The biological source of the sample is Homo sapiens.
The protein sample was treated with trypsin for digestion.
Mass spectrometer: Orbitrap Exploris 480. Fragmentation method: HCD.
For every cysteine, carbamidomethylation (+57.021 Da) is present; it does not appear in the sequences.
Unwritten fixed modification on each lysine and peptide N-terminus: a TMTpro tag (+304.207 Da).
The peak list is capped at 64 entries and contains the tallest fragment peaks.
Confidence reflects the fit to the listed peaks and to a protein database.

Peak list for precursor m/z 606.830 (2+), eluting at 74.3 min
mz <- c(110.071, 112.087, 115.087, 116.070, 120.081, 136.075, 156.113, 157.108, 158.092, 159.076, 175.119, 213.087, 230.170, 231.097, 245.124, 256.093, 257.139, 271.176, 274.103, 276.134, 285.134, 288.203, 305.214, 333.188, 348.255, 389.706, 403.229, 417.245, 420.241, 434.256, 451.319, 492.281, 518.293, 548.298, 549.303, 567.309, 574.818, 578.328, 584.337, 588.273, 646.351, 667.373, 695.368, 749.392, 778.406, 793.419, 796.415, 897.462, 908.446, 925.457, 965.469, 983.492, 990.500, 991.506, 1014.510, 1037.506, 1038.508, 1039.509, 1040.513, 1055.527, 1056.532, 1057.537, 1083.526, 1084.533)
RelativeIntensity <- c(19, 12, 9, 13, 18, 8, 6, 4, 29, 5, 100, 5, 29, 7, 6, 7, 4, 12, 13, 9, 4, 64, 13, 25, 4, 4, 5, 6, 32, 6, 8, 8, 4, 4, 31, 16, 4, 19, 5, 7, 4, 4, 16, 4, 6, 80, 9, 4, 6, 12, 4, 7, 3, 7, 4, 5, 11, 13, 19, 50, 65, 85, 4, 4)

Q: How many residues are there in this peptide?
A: 7 residues long.

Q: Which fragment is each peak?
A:
112.09 → Imm-R-NH3
120.08 → Imm-F
157.11 → y1-H2O
158.09 → y1-NH3
175.12 → y1
213.09 → internal TE-H2O
231.10 → internal TE
271.18 → y2-NH3
276.13 → internal FQ
288.20 → y2
305.21 → intact tag
417.25 → y3
420.24 → b1
518.29 → y4
549.30 → b2-H2O
567.31 → b2
646.35 → y5
667.37 → a3
695.37 → b3
778.41 → b4-H2O
793.42 → y6
796.42 → b4
897.46 → a5
925.46 → b5

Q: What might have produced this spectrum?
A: DFQTELR [firm, 99%]

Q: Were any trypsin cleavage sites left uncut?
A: None present.

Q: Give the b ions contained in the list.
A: b1, b2, b3, b4 and b5.

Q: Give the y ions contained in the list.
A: y1, y2, y3, y4, y5 and y6.